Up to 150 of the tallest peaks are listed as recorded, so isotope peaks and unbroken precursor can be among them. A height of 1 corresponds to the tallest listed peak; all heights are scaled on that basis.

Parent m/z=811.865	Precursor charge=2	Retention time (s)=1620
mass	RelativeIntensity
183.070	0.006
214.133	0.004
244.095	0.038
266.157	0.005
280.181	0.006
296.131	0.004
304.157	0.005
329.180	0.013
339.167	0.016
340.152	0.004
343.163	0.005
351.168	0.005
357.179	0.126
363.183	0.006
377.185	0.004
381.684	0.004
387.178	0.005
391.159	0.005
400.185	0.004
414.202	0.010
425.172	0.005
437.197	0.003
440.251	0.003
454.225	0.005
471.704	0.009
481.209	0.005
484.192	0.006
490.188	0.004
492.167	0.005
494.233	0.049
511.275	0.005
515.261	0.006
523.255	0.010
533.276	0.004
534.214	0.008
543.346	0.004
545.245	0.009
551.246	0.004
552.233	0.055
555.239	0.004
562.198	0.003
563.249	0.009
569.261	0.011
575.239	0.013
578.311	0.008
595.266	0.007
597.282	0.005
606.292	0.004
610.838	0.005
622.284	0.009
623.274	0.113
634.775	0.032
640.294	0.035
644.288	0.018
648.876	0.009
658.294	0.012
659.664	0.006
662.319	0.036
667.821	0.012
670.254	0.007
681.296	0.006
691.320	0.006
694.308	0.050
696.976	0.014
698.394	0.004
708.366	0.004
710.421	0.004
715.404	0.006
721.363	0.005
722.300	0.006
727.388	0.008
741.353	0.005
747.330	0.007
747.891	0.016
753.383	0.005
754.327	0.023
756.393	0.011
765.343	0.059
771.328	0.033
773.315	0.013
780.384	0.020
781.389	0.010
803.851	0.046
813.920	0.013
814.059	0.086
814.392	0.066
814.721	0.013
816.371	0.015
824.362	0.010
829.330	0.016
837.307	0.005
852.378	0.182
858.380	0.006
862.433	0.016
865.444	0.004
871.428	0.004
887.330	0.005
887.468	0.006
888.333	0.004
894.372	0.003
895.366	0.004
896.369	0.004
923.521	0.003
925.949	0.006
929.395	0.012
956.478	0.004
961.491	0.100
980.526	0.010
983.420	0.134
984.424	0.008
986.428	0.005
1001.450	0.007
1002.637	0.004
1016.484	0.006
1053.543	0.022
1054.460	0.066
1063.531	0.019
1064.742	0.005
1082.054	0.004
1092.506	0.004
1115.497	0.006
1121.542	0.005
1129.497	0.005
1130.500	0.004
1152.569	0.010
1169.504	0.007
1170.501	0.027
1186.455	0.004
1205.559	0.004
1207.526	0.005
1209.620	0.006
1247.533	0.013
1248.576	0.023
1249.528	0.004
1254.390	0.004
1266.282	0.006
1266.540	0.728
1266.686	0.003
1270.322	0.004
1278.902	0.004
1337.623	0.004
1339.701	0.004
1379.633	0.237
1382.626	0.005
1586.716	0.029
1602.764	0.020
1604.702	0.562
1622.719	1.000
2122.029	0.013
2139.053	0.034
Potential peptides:
- QDLPN(+0.98)AMSAAEMTDK, probability 98%
Modifications: deamidation on N5 | Matched intensity: 62% | Cleavages seen: 11 of 14 | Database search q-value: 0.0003 | Measured neutral mass: 1621.715 Da | Residues the ladder does not order: Q1-D2, T13-K15
Ions assigned:
m/z 244.10: b2
m/z 329.18: a3
m/z 339.17: b3-H2O
m/z 340.15: b3-NH3
m/z 357.18: b3
m/z 363.18: y3
m/z 437.20: b4-NH3
m/z 454.23: b4
m/z 494.23: y4
m/z 551.25: b5-H2O
m/z 552.23: b5-NH3
m/z 569.26: b5
m/z 622.28: b6-H2O
m/z 623.27: y5
m/z 640.29: b6
m/z 694.31: y6
m/z 747.33: y7-H2O
m/z 765.34: y7
m/z 771.33: b7
m/z 852.38: y8
m/z 858.38: b8
m/z 929.40: b9
m/z 983.42: y9
m/z 984.42: y9 iso1
m/z 1054.46: y10
m/z 1129.50: b11
m/z 1130.50: b11 iso1
m/z 1169.50: y11
m/z 1249.53: y12-NH3
m/z 1266.54: y12
m/z 1379.63: y13
m/z 1622.72: prec

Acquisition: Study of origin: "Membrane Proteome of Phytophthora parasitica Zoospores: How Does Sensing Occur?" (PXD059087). The sample comes from Phytophthora nicotianae. Sample conditions: material: zoospore flagella membrane fraction; time: zoospore stage; medium: V8 liquid medium, then 2% water agar for 7 days, zoospores released in water; extract: membrane-enriched (Mem-PER), SDS-PAGE gel band in-gel tryptic digest. enzyme=trypsin. Instrument = timsTOF Pro.